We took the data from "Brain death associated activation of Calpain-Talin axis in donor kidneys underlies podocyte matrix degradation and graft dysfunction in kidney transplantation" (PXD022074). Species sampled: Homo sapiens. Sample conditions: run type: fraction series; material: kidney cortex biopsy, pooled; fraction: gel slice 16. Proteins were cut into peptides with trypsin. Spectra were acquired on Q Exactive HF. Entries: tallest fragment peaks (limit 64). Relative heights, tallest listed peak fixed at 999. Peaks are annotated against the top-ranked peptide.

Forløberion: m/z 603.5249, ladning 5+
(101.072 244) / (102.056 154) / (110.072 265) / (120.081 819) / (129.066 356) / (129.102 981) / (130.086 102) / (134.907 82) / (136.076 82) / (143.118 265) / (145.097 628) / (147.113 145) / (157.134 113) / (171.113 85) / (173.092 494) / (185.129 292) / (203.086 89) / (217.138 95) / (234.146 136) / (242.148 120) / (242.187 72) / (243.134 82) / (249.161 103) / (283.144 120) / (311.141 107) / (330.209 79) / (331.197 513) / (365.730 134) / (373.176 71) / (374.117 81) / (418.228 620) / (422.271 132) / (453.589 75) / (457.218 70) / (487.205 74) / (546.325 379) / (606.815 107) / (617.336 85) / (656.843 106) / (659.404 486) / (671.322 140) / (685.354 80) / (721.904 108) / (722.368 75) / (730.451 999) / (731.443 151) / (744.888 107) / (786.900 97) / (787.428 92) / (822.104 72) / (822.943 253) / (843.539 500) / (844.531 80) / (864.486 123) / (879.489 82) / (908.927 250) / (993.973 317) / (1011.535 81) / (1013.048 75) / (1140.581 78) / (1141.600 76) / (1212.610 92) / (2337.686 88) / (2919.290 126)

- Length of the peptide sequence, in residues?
  28 residues in total.

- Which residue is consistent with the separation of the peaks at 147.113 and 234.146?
  They sit 87.033 apart, and that matches serine (S) (residue mass 87.032).

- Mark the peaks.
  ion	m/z
y1	147.113
y2	234.146
y3	331.197
y4	418.228
y5	546.325
y6	659.404
y6^2+	330.209
y7	730.451
y7^2+	365.730
y8	843.539
y8^2+	422.271
y13^2+	721.904
y14^2+	787.428
y15^2+	822.943
y16^2+	879.489
b2	129.066
b3	242.148
b13^2+	685.354
y1-18	129.102
y1-17	130.086
y12-17^2+	656.843
a2	101.072
internal GI-28	143.118
internal AT-28	145.097
internal IA-28	157.134
internal GI	171.113
internal AT	173.092
internal IA	185.129
internal AM	203.086
internal KL	242.187
internal LE	243.134
internal EED	374.117
internal ATHF	457.218
internal LEED	487.205
E immonium	102.056
H immonium	110.072
F immonium	120.081

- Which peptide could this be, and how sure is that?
  AGIATHFVDSEKLAMLEEDLLALKSPSK - 99%

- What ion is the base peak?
  The signal at m/z 730.451 is annotated y7: the last 7 residues (ALKSPSK), charge 1+.

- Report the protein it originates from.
  3-hydroxyisobutyryl-CoA hydrolase, mitochondrial (HIBCH, Q6NVY1), residues 210 to 237.

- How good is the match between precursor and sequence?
  The mass error is +1.3 ppm, as the calculated m/z is 603.5241.